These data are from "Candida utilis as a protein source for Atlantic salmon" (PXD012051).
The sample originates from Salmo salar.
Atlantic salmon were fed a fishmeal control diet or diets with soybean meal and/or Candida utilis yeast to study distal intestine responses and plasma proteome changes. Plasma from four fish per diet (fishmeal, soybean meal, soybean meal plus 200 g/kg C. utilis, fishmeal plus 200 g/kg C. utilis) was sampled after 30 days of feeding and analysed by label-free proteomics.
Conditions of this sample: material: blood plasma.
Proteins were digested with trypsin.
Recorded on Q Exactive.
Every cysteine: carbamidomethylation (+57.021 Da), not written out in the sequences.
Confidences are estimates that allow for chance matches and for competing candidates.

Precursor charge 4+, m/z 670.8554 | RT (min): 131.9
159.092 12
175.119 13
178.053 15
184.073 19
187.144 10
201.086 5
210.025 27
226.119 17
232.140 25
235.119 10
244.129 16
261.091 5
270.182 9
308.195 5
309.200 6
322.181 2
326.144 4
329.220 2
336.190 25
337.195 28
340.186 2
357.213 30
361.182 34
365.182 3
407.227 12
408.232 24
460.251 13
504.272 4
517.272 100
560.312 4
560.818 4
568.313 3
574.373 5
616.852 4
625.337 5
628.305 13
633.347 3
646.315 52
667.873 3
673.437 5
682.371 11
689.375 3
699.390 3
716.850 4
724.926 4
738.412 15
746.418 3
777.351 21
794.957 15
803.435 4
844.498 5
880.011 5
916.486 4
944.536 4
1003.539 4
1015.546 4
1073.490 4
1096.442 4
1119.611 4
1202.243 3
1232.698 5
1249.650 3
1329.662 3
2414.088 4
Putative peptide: DKLPTFVDVPHLLLVAEM(ox)EGVEGR 99%
Modified residues: oxidation on M18; Chemical formula: C120H194N30O37S; Calculated monoisotopic mass: 2679.3942 Da; Precursor mass error: -0.6 ppm; Matched intensity: 56%; Backbone bonds with an ion: 16 of 23; From protein: Complement C4 (LOC106573398, A0ABM3EVL7); Location: 90-113
Peaks accounted for: y1 = 175.119; internal AE = 201.086; b2-H2O = 226.119; y2 = 232.140; internal PH = 235.119; b2 = 244.129; a3 = 329.220; b3-NH3 = 340.186; b3 = 357.213; y3 = 361.182; y4 = 460.251; y5 = 517.272; internal PHLLL = 574.373; b11++ = 625.337; y6-H2O = 628.305; y6 = 646.315; internal PHLLLV = 673.437; b13++ = 738.412; b14++ = 794.957; b15++ = 844.498; b16++ = 880.011; b8 = 916.486; b17++ = 944.536; b9 = 1015.546; b11 = 1249.650